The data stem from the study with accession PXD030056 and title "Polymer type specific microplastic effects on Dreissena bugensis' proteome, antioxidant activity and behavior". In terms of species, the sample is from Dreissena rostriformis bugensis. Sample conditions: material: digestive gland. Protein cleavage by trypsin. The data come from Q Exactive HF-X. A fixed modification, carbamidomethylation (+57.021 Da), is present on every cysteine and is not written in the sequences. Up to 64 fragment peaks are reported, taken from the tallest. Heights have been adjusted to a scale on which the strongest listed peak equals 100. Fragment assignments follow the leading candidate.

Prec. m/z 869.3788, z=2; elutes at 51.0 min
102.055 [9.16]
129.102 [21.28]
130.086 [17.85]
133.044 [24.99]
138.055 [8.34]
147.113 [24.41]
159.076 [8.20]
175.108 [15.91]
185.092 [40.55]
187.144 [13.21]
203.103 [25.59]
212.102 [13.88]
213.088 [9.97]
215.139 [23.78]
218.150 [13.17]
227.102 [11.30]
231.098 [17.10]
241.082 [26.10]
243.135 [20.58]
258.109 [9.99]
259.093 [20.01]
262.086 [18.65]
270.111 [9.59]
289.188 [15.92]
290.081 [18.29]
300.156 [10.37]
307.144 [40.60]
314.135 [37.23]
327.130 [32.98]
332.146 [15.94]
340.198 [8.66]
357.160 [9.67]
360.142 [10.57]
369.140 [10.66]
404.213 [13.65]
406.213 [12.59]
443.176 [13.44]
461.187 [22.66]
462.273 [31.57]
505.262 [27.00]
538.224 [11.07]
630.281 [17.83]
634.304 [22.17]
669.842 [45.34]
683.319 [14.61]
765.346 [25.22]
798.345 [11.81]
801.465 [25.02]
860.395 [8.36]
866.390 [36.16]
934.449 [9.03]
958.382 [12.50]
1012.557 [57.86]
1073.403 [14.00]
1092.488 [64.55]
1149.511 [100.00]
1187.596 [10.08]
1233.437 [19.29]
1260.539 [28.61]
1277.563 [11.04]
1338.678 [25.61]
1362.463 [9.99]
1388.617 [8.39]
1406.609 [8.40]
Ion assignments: 102.055 [immonium E], 129.102 [y(1)-H2O], 130.086 [y(1)-NH3], 147.113 [y(1)], 175.108 [a(2)], 185.092 [b(2)-H2O], 203.103 [b(2)], 213.088 [internal-TE-H2O], 218.150 [y(2)], 227.102 [internal-PE], 231.098 [internal-TE], 241.082 [internal-EE-H2O], 258.109 [internal-EQ], 259.093 [internal-EE], 289.188 [y(3)], 314.135 [b(3)-H2O], 332.146 [b(3)], 360.142 [internal-TEE], 404.213 [y(4)], 443.176 [b(4)-H2O], 461.187 [b(4)], 505.262 [y(5)], 630.281 [y(12)-H2O²⁺], 634.304 [y(6)], 765.346 [y(7)], 866.390 [y(8)], 1092.488 [y(10)], 1149.511 [y(11)], 1260.539 [y(12)-NH3], 1277.563 [y(12)], 1406.609 [y(13)]
Best match: TTEEQGPETMETDAAK, confident, 99%
PTMs: none
Elemental formula: C69H112N18O32S
Theoretical neutral mass: 1736.7411 Da
Precursor mass error: +1.1 ppm
Intensity explained: 55%
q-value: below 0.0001
From protein: Uncharacterized protein (DPMN_113168, A0A9D4KHY8)
Likely co-fragmented peptide: IEGTPNDPNPNKPFAK [z=2] - 243.135 [b(2)], 300.156 [b(3)], 462.273 [y(4)], 801.465 [y(7)], 1012.557 [y(9)], 1338.678 [y(12)]